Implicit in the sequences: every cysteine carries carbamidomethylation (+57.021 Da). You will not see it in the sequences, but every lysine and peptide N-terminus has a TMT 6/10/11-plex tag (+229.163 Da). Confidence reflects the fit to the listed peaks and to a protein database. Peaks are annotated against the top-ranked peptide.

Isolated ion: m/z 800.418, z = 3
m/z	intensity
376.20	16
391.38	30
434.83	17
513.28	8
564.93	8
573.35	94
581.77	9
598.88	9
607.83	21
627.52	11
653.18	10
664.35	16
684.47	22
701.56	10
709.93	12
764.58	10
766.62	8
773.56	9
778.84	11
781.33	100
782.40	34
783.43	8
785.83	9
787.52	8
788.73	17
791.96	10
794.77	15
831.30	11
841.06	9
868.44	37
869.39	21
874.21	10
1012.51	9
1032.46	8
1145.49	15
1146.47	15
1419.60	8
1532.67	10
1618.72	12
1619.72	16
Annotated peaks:
- y1 +K, 376.20
- y2 +H, 513.28
- y6, 781.33
- y6^2, 391.38
- y7 +S, 868.44
- y7^2, 434.83
- b6, 831.30
- b8 +SN, 1032.46
- b9 +L, 1145.49
- b9^2, 573.35
- b11^2 +CL, 709.93
- b12^2 +L, 766.62
- b13 +S, 1618.72
- b18^2, 1012.51
- y4 or y10^2, 627.52
- b10^2 or y17^3, 653.18
- y11^2 or y5, 684.47
- y6 13C, 782.40
- y7 13C, 869.39
Match: VNNGGCSNLCLLSPGGGHK - 0.99
Formula: C94[13C]8H169N29[15N]2O31S2; Calculated mass: 2398.2251 Da; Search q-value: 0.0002; Observed mass: 2398.232 Da

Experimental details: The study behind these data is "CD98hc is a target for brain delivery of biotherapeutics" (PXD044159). This sample is of Homo sapiens origin. The peptides come from proteins digested with trypsin. Instrument: Orbitrap Fusion, CID. Low-resolution MS/MS; allow 0.5 m/z on fragment masses.